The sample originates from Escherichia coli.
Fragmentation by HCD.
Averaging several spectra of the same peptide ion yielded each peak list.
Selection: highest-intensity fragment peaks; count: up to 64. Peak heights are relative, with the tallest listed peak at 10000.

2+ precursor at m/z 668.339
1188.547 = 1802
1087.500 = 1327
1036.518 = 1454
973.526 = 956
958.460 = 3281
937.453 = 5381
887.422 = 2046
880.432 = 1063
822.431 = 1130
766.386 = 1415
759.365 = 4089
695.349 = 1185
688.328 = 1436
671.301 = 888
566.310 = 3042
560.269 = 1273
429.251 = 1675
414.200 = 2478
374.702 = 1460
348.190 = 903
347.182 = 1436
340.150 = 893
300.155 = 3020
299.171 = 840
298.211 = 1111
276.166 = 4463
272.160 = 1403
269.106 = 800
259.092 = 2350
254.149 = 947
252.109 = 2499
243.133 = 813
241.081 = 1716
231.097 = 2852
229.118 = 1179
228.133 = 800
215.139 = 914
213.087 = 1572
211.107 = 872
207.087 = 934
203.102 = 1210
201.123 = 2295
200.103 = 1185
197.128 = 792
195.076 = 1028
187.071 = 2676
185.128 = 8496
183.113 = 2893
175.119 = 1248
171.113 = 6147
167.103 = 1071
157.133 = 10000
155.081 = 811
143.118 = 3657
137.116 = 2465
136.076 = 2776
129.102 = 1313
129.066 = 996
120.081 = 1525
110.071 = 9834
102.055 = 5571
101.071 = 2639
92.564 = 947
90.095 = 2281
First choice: LGEVGNAEHMLR(+10), 99%
Modified residues: a heavy SILAC label on R12 | Theoretical neutral mass: 1334.6640 Da | Share of listed intensity explained: 38% | Bond coverage: 10 of 11 | Organism: Escherichia coli | Residues whose order the peaks leave open: L1-G2
Annotated peaks: 185.128 is y1, 298.211 is y2, 429.251 is y3, 566.310 is y4, 695.349 is y5, 766.386 is y6, 880.432 is y7, 937.453 is y8, 1036.518 is y9, 171.113 is b2, 300.155 is b3, 143.118 is a2, 272.160 is a3, 102.055 is imm E, 110.071 is imm H